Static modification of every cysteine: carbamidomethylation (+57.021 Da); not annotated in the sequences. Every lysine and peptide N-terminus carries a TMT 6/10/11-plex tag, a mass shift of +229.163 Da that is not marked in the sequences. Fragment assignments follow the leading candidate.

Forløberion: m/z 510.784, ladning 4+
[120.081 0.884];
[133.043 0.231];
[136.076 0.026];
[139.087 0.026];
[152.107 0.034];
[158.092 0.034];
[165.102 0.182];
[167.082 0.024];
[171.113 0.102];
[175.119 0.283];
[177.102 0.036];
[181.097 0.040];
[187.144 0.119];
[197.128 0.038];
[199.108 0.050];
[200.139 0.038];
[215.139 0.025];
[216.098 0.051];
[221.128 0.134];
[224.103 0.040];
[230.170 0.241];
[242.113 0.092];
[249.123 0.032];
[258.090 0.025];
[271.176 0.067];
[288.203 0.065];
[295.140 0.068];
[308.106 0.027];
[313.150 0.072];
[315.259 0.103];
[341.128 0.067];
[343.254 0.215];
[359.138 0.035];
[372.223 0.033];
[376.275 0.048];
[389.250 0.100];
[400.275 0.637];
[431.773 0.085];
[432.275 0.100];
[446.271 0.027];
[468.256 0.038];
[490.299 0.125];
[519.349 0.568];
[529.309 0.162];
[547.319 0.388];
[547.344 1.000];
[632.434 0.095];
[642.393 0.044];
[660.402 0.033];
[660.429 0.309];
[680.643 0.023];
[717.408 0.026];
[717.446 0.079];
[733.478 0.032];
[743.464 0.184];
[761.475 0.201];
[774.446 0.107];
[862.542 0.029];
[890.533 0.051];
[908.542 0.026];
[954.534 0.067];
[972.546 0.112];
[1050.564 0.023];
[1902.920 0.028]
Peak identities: F immonium (120.081), C(cam) immonium (133.043), y1-17 (158.092), int LG (171.113), y1 (175.119), int PT-18 (181.097), int LT-28 (187.144), int LT-18 (197.128), int PT (199.108), int LT (215.139), int TN (216.098), int TF-28 (221.128), tag ion (230.170), int TF (249.123), int CP (258.090), y2-17 (271.176), y2 (288.203), int PTN-18 (295.140), int FC (308.106), int PTN (313.150), a1 (315.259), int CPT-18 (341.128), b1 (343.254), int CPT (359.138), y3-17 (372.223), y3 (389.250), b2 (400.275), y4 (490.299), a3 (519.349), y5-18 (529.309), y5 (547.319), b3 (547.344), a4 (632.434), y6-18 (642.393), y6 (660.402), b4 (660.429), a5 (733.478), b5-18 (743.464), b5 (761.475), y7 (774.446), b6-18 (890.533), b6 (908.542), y9-18 (954.534), y9 (972.546), b7-18 (1050.564)
Best candidate: LGFLTFCPTNLGTTIR
ID confidence: 99%
Calculated mass: 2039.1077 Da
Intensity explained: 88%
Neutral mass: 2039.107 Da
Order not fixed by the main ion series: P8-T9

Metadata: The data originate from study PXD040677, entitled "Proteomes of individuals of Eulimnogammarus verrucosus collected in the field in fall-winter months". Recorded for this sample: organism: Eulimnogammarus verrucosus; material: whole body; setting: lake littoral, field collected. Digested with trypsin. Instrument used: Q Exactive HF. The peak lists were processed by MaxQuant, which moves fragments of known charge to their 1+ m/z.